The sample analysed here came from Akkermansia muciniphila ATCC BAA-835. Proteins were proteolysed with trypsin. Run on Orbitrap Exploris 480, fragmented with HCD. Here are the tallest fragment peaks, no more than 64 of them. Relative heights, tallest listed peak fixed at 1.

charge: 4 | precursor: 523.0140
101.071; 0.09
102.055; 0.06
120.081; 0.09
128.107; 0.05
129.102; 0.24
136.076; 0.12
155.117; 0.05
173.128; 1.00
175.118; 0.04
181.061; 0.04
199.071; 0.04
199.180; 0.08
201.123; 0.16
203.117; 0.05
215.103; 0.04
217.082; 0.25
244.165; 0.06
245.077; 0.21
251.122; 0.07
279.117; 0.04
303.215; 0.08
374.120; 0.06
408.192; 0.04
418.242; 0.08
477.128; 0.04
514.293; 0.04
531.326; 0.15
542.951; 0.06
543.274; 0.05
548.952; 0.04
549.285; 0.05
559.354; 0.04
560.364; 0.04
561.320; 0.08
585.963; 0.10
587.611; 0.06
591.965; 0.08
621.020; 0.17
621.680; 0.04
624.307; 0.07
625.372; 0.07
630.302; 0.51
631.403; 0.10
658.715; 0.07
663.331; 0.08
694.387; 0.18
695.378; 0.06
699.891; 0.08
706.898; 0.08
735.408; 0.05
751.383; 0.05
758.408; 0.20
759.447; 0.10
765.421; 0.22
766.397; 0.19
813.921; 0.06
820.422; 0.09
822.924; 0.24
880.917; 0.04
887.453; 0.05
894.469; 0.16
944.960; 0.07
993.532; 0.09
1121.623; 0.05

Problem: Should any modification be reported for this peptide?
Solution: No, none.

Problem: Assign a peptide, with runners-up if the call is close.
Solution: TVDEECYKKVEAYLDRK
Probability correct: 99%
Runners-up: nothing close

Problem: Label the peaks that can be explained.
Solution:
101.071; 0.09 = none
102.055; 0.06 = imm(E)
120.081; 0.09 = none
128.107; 0.05 = none
129.102; 0.24 = y(1)-H2O
136.076; 0.12 = imm(Y)
155.117; 0.05 = none
173.128; 1.00 = a(2)
175.118; 0.04 = none
181.061; 0.04 = none
199.071; 0.04 = none
199.180; 0.08 = none
201.123; 0.16 = b(2)
203.117; 0.05 = none
215.103; 0.04 = int(VD)
217.082; 0.25 = int(DE-CO)
244.165; 0.06 = none
245.077; 0.21 = int(DE)
251.122; 0.07 = none
279.117; 0.04 = none
303.215; 0.08 = y(2)
374.120; 0.06 = int(DEE)
408.192; 0.04 = none
418.242; 0.08 = y(3)
477.128; 0.04 = int(DEEC)
514.293; 0.04 = y(4)-NH3
531.326; 0.15 = y(4)
542.951; 0.06 = none
543.274; 0.05 = none
548.952; 0.04 = y(13)^3
549.285; 0.05 = y(13)^3 iso1
559.354; 0.04 = none
560.364; 0.04 = none
561.320; 0.08 = y(9)^2
585.963; 0.10 = none
587.611; 0.06 = none
591.965; 0.08 = y(14)^3
621.020; 0.17 = none
621.680; 0.04 = none
624.307; 0.07 = none
625.372; 0.07 = y(10)^2
630.302; 0.51 = y(15)^3
631.403; 0.10 = none
658.715; 0.07 = none
663.331; 0.08 = y(16)^3
694.387; 0.18 = y(5)
695.378; 0.06 = none
699.891; 0.08 = none
706.898; 0.08 = y(11)^2
735.408; 0.05 = none
751.383; 0.05 = none
758.408; 0.20 = y(12)^2
759.447; 0.10 = none
765.421; 0.22 = y(6)
766.397; 0.19 = none
813.921; 0.06 = y(13)-H2O^2
820.422; 0.09 = none
822.924; 0.24 = y(13)^2
880.917; 0.04 = none
887.453; 0.05 = y(14)^2
894.469; 0.16 = y(7)
944.960; 0.07 = y(15)^2
993.532; 0.09 = y(8)
1121.623; 0.05 = y(9)

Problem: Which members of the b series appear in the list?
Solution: b2.

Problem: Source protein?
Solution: Uncharacterized protein (Amuc_2112, B2UPP3), residues 400 to 416.

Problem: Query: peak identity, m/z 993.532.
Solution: The ion y(8) gives the peak at m/z 993.532; it corresponds to the last 8 residues (VEAYLDRK), charge 1+.

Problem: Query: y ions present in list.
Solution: y2, y3, y4, y5, y6, y7, y8, y9, y10, y11, y12, y13, y14, y15 and y16.